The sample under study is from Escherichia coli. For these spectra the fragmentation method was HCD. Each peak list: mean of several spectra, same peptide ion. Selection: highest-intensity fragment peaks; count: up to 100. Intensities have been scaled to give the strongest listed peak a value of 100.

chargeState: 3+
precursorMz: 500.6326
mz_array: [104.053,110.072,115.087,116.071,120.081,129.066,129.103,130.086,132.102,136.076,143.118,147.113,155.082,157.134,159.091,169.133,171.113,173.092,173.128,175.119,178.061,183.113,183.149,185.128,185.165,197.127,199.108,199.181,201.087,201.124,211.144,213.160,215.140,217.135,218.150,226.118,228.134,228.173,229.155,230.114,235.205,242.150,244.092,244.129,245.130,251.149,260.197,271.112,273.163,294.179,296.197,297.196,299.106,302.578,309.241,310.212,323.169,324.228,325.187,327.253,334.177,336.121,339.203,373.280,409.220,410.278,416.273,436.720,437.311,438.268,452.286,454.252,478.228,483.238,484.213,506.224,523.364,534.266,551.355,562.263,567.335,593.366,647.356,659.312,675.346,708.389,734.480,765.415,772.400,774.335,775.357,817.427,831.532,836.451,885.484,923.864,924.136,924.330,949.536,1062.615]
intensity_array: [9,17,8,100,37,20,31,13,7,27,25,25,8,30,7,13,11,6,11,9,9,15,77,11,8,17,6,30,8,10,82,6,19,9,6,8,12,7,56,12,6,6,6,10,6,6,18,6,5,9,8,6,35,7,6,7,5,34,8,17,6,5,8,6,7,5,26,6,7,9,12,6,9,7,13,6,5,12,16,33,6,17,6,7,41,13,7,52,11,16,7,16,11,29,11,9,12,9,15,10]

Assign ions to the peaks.
147.113 is y1+; 260.197 is y2+; 373.280 is y3+; 593.366 is y5+; 708.389 is y6+; 765.415 is y7+; 836.451 is y8+; 949.536 is y9+; 1062.615 is y10+; 129.066 is b2+; 228.134 is b3+; 325.187 is b4+; 438.268 is b5+; 551.355 is b6+; 129.103 is y1-H2O+; 130.086 is y1-NH3+; 297.196 is a4+; 410.278 is a5+; 523.364 is a6+; 136.076 is immonium Y

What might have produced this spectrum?
GAVPIILAGN[Deamidated]GYLLK - very high

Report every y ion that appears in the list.
y1, y2, y3, y5, y6, y7, y8, y9 and y10.